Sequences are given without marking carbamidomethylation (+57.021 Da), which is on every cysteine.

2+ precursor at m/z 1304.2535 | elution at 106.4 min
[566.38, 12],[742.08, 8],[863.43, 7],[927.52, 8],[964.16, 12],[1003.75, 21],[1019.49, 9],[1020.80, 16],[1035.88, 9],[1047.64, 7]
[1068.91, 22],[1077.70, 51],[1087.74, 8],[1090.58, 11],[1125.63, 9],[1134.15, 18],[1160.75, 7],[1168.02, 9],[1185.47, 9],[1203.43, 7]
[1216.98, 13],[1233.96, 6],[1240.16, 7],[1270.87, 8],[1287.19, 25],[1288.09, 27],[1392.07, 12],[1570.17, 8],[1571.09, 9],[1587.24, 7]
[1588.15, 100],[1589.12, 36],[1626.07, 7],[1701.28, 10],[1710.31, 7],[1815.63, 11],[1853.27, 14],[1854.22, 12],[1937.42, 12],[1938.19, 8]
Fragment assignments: 1035.88: y9+ | 1233.96: y11+ +VV | 1392.07: y13+ +GT | 1588.15: y15+ +PV | 1701.28: y16+ +I | 1134.15: y21++ | 1020.80: b10+ | 1216.98: b12+ +PV | 1710.31: b17+ | 1937.42: b19+ +NI | 1090.58: b21++ +EL | 1570.17: y15-H2O+ | 1571.09: y15-NH3+ | 1003.75: b10-NH3+ | 1589.12: y15+ M+1
Best candidate: VGNALPLQNIPVGTVVHNIELKPGK
How sure: 90%
Alternative assignments: none found
Mods: none | Chemical formula: C118H199N33O33 | Intensity explained: 48% | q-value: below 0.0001 | Protein: Large ribosomal subunit protein uL2 (rplB, A6QJ89) | Location: 126-150 | Neutral mass: 2606.492 Da

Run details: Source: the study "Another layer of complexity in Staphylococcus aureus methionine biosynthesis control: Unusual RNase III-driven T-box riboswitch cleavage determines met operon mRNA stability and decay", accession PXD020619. The sample material stems from Staphylococcus aureus subsp. aureus str. Newman. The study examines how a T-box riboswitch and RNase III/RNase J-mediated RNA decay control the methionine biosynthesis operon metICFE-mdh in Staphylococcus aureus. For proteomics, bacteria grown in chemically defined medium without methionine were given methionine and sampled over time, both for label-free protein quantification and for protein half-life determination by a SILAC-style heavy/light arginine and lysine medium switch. Protein cleavage by trypsin. The spectra were recorded with CID fragmentation. Fragment tolerance: 0.5 m/z.